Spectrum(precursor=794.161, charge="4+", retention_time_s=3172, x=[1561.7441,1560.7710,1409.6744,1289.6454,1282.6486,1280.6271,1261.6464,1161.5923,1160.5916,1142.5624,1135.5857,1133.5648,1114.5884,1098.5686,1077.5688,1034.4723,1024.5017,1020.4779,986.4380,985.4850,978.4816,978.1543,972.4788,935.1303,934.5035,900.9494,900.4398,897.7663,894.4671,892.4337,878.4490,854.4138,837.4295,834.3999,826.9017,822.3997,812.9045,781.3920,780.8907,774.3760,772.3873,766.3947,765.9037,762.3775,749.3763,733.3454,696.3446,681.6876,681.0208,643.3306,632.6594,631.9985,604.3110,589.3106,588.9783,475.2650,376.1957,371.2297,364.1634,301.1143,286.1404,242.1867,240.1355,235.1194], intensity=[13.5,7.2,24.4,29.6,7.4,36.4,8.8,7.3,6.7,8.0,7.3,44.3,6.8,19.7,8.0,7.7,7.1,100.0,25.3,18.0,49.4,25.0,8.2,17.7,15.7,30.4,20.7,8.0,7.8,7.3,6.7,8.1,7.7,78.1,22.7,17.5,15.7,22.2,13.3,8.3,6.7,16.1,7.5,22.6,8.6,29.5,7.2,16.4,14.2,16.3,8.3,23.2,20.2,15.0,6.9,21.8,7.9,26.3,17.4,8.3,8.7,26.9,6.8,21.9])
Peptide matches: {"IKELESSRPVE[Methyl]TFPHEFLWTEEVNSR": 0.15, "IKELE[Methyl]SSRPVETFPHEFLWTEEVNSR": 0.15}
The peaks do not settle the modification site.
Precursor neutral mass: 3172.615 Da
Assigned peaks under the best match:
y3 376.20
y4 475.27
y5 604.31
y6 733.35
y7 834.40
y8 1020.48
y9 1133.56
y10 1280.63
y11 1409.67
y13²⁺ 822.40
y21³⁺ 854.41
y23³⁺ 935.13
y24³⁺ 978.15
b2 242.19
b3 371.23
b13²⁺ 765.90
b15³⁺ 588.98
b16³⁺ 632.00
b17³⁺ 681.02
b18²⁺ 1077.57
b22³⁺ 900.44
y11-H2O²⁺ 696.34
b19-H2O²⁺ 1161.59
int PH 235.12
int PHE 364.16
y24³⁺ M+1 978.48

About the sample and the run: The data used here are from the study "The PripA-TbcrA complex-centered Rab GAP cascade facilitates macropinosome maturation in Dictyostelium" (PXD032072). The sample was taken from Dictyostelium discoideum. Proteins were digested with trypsin. Instrument: Q Exactive, HCD.